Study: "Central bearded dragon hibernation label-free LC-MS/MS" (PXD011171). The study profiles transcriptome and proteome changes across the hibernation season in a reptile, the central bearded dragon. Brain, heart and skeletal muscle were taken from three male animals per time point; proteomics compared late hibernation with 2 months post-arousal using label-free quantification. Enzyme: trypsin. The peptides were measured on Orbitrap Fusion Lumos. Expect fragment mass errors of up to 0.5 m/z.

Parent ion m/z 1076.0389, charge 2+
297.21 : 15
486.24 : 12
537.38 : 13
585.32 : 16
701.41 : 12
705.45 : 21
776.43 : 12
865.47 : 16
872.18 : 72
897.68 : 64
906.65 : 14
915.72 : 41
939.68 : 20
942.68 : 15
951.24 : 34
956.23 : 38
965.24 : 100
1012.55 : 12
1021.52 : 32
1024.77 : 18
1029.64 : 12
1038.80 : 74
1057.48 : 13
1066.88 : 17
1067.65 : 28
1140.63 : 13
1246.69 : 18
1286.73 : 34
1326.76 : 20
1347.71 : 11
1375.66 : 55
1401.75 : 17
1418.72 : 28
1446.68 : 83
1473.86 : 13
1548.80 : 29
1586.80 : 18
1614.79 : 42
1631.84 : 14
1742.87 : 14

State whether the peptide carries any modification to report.
The answer is no.

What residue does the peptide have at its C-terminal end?
Residue: glycine (G).

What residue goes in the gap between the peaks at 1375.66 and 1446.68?
Here the gap is 71.02, a match for alanine (A) with its residue mass of 71.04.

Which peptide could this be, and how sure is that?
#1 TGDETVFDRPKEAPAKSVFG - confident

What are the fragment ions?
486.24 b5-H2O | 537.38 y5 | 585.32 b6-H2O | 701.41 y13++ | 705.45 y7 | 776.43 y8 | 865.47 b8 | 872.18 b16++ | 906.65 b17-H2O++ | 915.72 b17++ | 939.68 y17++ | 965.24 b18++ | 1021.52 b9 | 1029.64 b19-H2O++ | 1038.80 b19++ | 1066.88 prec-H2O++ | 1246.69 b11 | 1286.73 y12 | 1347.71 a12 | 1375.66 b12 | 1401.75 y13 | 1418.72 a13 | 1446.68 b13 | 1548.80 y14 | 1586.80 a15 | 1614.79 b15 | 1742.87 b16

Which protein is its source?
Musculoskeletal embryonic nuclear protein 1 (LOC110080623, A0ABM5FKC3), residues 377 to 396.